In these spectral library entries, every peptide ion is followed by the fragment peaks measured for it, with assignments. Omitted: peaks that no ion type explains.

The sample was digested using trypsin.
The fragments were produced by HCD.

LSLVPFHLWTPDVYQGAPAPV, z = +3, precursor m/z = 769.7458
{101.071, 5%} [immonium Q]
{110.071, 7%} [immonium H]
{120.081, 7%} [immonium F]
{136.076, 16%} [immonium Y]
{141.102, 6%} [internal-AP-CO]
{159.092, 2%} [immonium W]
{169.097, 7%} [internal-AP]
{173.129, 3%} [a2]
{185.165, 3%} [internal-LV-CO]
{186.088, 4%} [internal-QG]
{201.124, 6%} [b2]
{213.087, 6%} [internal-PD]
{213.160, 1%} [internal-LV]
{215.139, 100%} [y2]
{226.119, 2%} [internal-GAP]
{251.150, 1%} [internal-HL]
{257.125, 2%} [internal-QGA]
{286.176, 2%} [y3]
{292.130, 6%} [internal-YQ]
{296.197, 13%} [b3-H2O]
{297.157, 2%} [internal-GAPA]
{312.156, 5%} [internal-PDV]
{314.208, 4%} [b3]
{349.151, 4%} [internal-YQG]
{382.187, 3%} [internal-PFH]
{383.229, 7%} [y4]
{385.281, 3%} [a4]
{413.277, 2%} [b4]
{475.219, 1%} [internal-PDVY]
{495.272, 4%} [internal-PFHL]
{603.278, 2%} [internal-PDVYQ]
{681.353, 3%} [internal-PFHLW]
{782.399, 6%} [internal-PFHLWT]
{794.459, 2%} [b7]
{907.544, 3%} [b8]
{1093.616, 2%} [b9]
{1176.659, 2%} [b10-H2O]
{1194.670, 5%} [b10]
{1406.747, 4%} [b12]
{1505.814, 4%} [b13]
{1668.884, 2%} [b14]
How sure: 99%

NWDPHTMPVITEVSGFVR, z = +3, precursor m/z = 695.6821
{102.055, 24%} [immonium E]
{104.053, 19%} [immonium M]
{110.071, 51%} [immonium H]
{120.081, 83%} [immonium F]
{158.093, 13%} [y1-NH3]
{159.092, 39%} [immonium W]
{159.113, 9%} [internal-VS-CO]
{169.134, 24%} [internal-PV-CO]
{175.119, 49%} [y1]
{185.165, 18%} [internal-VI-CO]
{187.108, 10%} [internal-VS]
{187.145, 14%} [internal-IT-CO]
{197.129, 27%} [internal-PV]
{201.124, 38%} [internal-EV-CO]
{203.103, 16%} [internal-TE-CO]
{213.161, 9%} [internal-VI]
{215.139, 19%} [internal-IT]
{229.119, 14%} [internal-EV]
{231.098, 26%} [internal-TE]
{235.120, 23%} [internal-PH]
{257.161, 9%} [y2-NH3]
{273.135, 31%} [a2]
{284.104, 9%} [b2-NH3]
{292.128, 9%} [internal-SGF]
{301.131, 16%} [b2]
{336.167, 10%} [internal-PHT]
{467.208, 12%} [internal-PHTM]
{478.278, 37%} [y4]
{565.310, 98%} [y5]
{663.329, 15%} [internal-PHTMPV]
{664.380, 81%} [y6]
{751.316, 14%} [b6]
{775.406, 11%} [y7-H2O]
{793.421, 56%} [y7]
{864.344, 14%} [b7-H2O]
{882.356, 38%} [b7]
{894.469, 100%} [y8]
{1007.556, 30%} [y9]
{1078.479, 44%} [b9]
{1203.677, 13%} [y11]
How sure: 99%

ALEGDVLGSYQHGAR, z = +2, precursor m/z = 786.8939
{102.055, 4%} [immonium E]
{110.071, 2%} [immonium H]
{157.134, 41%} [a2]
{175.119, 5%} [y1]
{185.129, 26%} [b2]
{243.134, 4%} [internal-LE]
{246.156, 2%} [y2]
{272.124, 5%} [internal-GDV]
{284.088, 10%} [internal-EGD-H2O]
{300.156, 3%} [internal-LEG]
{302.098, 15%} [internal-EGD]
{303.178, 11%} [y3]
{314.172, 6%} [b3]
{371.191, 2%} [b4]
{401.167, 4%} [internal-EGDV]
{415.183, 5%} [internal-LEGD]
{423.212, 2%} [y4-NH3]
{438.208, 4%} [y8(2+)]
{440.239, 11%} [y4]
{468.209, 5%} [b5-H2O]
{486.219, 11%} [b5]
{494.752, 7%} [y9(2+)]
{544.286, 4%} [y10(2+)]
{557.294, 6%} [a6]
{567.278, 2%} [b6-H2O]
{568.295, 8%} [y5]
{585.288, 8%} [b6]
{601.799, 2%} [y11(2+)]
{630.313, 4%} [y12(2+)]
{685.825, 4%} [y13-H2O(2+)]
{694.832, 6%} [y13(2+)]
{731.358, 11%} [y6]
{751.372, 2%} [y14(2+)]
{818.391, 17%} [y7]
{857.403, 3%} [y8-H2O]
{858.386, 5%} [y8-NH3]
{875.412, 100%} [y8]
{970.486, 2%} [y9-H2O]
{971.473, 3%} [y9-NH3]
{988.496, 75%} [y9]
{1087.565, 22%} [y10]
{1202.592, 10%} [y11]
{1242.598, 2%} [y12-NH3]
{1259.614, 31%} [y12]
{1370.649, 4%} [y13-H2O]
{1388.655, 17%} [y13]
How sure: 99%

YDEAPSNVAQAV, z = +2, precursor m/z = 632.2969
{101.071, 46%} [immonium Q]
{102.055, 16%} [immonium E]
{118.086, 39%} [y1]
{136.076, 100%} [immonium Y]
{171.113, 20%} [y2-H2O]
{189.124, 41%} [y2]
{251.103, 20%} [a2]
{271.140, 12%} [internal-AQA]
{279.098, 49%} [b2]
{281.126, 10%} [internal-PSN-H2O]
{299.136, 28%} [internal-PSN]
{299.171, 23%} [y3-H2O]
{316.114, 17%} [internal-DEA]
{370.207, 18%} [y4-H2O]
{398.204, 32%} [internal-PSNV]
{408.141, 28%} [b3]
{469.241, 20%} [internal-PSNVA]
{479.179, 16%} [b4]
{597.300, 13%} [internal-PSNVAQ]
{777.304, 28%} [b7]
{876.374, 18%} [b8]
How sure: 99%